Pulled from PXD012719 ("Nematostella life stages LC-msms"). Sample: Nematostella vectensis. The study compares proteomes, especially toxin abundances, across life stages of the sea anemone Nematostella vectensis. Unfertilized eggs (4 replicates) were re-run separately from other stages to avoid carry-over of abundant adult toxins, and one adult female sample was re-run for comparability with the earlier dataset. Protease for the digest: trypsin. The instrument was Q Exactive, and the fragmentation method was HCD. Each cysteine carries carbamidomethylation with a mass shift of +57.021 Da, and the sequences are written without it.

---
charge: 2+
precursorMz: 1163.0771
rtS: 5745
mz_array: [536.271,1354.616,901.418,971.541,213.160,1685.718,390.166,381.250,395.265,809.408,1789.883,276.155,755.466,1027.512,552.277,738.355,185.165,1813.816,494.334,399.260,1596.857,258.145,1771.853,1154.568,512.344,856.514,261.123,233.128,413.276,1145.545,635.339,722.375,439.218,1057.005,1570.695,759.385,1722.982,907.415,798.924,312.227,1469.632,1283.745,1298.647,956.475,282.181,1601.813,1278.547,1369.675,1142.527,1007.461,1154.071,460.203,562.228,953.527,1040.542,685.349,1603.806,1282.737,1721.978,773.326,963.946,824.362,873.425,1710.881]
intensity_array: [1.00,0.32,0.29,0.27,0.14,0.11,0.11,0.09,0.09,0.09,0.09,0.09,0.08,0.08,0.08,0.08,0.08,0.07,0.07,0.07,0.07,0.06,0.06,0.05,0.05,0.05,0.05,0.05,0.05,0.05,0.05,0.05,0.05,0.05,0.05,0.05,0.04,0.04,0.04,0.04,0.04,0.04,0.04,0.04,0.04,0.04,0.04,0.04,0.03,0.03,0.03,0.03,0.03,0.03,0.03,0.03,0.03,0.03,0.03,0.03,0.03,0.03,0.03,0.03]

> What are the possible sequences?
* LVVSLKDTDPDDAFSSVPYEK: very high

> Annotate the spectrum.
ion	m/z
y_4	536.271
y_12	1354.616
b_9	971.541
b_2	213.160
y_15	1685.718
internal PYE	390.166
b_4-H2O	381.250
y_7	809.408
b_17	1789.883
y_2	276.155
b_7	755.466
y_9	1027.512
a_2	185.165
y_16	1813.816
b_5-H2O	494.334
b_4	399.260
y_2-H2O	258.145
b_17-H2O	1771.853
prec-NH3^2+	1154.568
b_5	512.344
b_8	856.514
internal PY	261.123
internal PY-CO	233.128
y_5	635.339
y_6	722.375
y_3	439.218
y_19^2+	1057.005
y_14	1570.695
y_16^2+	907.415
b_3	312.227
y_13	1469.632
b_12	1298.647
y_8	956.475
b_13	1369.675
y_10	1142.527
y_18^2+	1007.461
prec-H2O^2+	1154.071
internal KDTD	460.203
b_9-H2O	953.527
b_13^2+	685.349
b_15	1603.806
y_17^2+	963.946

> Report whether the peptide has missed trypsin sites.
Uncut after K6; total 1.

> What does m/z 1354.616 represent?
The peak at m/z 1354.616 is the ion y_12, which here means the last 12 residues (PDDAFSSVPYEK), charge 1+.